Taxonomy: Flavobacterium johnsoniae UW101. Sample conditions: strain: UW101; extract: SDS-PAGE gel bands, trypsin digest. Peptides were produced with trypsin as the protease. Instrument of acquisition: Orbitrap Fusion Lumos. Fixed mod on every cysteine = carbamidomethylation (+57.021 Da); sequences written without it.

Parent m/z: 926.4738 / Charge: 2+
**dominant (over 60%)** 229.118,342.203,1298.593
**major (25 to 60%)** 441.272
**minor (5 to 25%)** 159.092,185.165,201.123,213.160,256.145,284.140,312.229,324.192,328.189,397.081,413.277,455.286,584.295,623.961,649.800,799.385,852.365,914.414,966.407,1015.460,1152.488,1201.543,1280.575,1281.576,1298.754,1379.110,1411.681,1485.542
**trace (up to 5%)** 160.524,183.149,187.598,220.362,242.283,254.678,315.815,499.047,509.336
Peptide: VELVLPWTDNTHNWK (50%); else VEIVLPWTDNTHNWK (50%)
The sequence fits with Ile and with Leu.
Neutral mass: 1850.933 Da
Marked peaks for the first candidate: [(159.092, "imm. W"), (185.165, "int LV-CO"), (201.123, "a2"), (213.160, "int LV"), (229.118, "b2"), (256.145, "int PW-CO"), (284.140, "int PW"), (324.192, "b3-H2O"), (342.203, "b3"), (413.277, "a4"), (441.272, "b4"), (455.286, "int ELVL"), (584.295, "y4"), (649.800, "y10 2+"), (799.385, "y6"), (914.414, "y7"), (1015.460, "y8"), (1201.543, "y9"), (1280.575, "y10-H2O"), (1281.576, "y10-NH3"), (1298.593, "y10"), (1411.681, "y11")]